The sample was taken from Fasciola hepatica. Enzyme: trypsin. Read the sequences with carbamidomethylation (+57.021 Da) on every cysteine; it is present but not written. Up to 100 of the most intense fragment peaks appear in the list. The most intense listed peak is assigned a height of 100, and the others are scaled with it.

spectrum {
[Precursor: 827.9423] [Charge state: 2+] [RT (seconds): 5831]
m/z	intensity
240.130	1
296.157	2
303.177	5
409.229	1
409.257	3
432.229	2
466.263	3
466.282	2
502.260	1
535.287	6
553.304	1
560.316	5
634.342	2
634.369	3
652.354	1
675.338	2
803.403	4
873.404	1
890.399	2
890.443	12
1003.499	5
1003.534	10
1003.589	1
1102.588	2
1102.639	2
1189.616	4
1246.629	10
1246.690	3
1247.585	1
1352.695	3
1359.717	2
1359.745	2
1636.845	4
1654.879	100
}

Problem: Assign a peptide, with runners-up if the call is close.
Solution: [-17.0265]-QAILGSVLSQDKEQR
Match probability: 0.99

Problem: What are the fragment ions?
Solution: 1654.879 -> parent, 890.443 -> y7, 1246.629 -> y11, 535.287 -> b6-H2O, 1003.499 -> y8, 303.177 -> y2, 560.316 -> y4, 803.403 -> y6, 1189.616 -> y10, 466.263 -> b5, 1352.695 -> b13, 675.338 -> y5, 1102.588 -> y9, 1359.717 -> y12, 296.157 -> b3, 553.304 -> b6, 873.404 -> y7-NH3, 652.354 -> b7, 502.260 -> y8(2+)

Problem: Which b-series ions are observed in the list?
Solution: b3, b5, b6, b7 and b13.

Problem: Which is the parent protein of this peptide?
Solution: Myoferlin (D915_000973, A0A4E0RXP6), residues 525 to 539.